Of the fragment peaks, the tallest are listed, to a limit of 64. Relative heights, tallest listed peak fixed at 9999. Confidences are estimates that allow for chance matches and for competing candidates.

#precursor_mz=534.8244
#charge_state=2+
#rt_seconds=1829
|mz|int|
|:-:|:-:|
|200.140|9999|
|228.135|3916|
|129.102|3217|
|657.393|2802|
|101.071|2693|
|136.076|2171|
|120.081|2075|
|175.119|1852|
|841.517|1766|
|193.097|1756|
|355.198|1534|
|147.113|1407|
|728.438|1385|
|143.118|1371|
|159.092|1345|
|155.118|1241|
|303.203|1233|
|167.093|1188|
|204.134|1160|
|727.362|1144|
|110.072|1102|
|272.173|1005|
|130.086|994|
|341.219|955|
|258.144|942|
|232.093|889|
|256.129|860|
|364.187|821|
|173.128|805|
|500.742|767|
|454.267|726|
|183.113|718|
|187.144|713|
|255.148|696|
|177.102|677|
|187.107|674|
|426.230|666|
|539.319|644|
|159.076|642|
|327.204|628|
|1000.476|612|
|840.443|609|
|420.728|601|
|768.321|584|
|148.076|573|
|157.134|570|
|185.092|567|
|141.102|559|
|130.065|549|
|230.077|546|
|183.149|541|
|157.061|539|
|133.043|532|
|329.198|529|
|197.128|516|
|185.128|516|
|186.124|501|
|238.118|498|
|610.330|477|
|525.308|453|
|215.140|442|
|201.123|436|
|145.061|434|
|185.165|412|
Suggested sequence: [Carbamidomethyl]-AVIAPSAVVGK, more likely than not, 70%
Peak annotations: 101.071 (a1), 129.102 (y1-H2O), 130.086 (y1-NH3), 147.113 (y1), 157.134 (internal-IA-CO), 159.076 (internal-SA), 185.092 (internal-PS), 185.128 (internal-IA), 186.124 (y2-H2O), 187.107 (y2-NH3), 200.140 (a2), 204.134 (y2), 228.135 (b2), 238.118 (internal-APS-H2O), 256.129 (internal-APS), 258.144 (internal-SAV), 303.203 (y3), 327.204 (internal-AVVG), 329.198 (y7++), 341.219 (b3), 355.198 (internal-PSAV), 454.267 (internal-PSAVV), 657.393 (y7), 728.438 (y8), 841.517 (y9)

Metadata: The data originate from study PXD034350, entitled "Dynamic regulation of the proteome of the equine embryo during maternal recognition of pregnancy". Derived from Equus caballus. Conditions of this sample: material: embryo (conceptus). Peptides were produced with trypsin as the protease. The peptide ions were fragmented by HCD; the mass spectrometer was Q Exactive HF.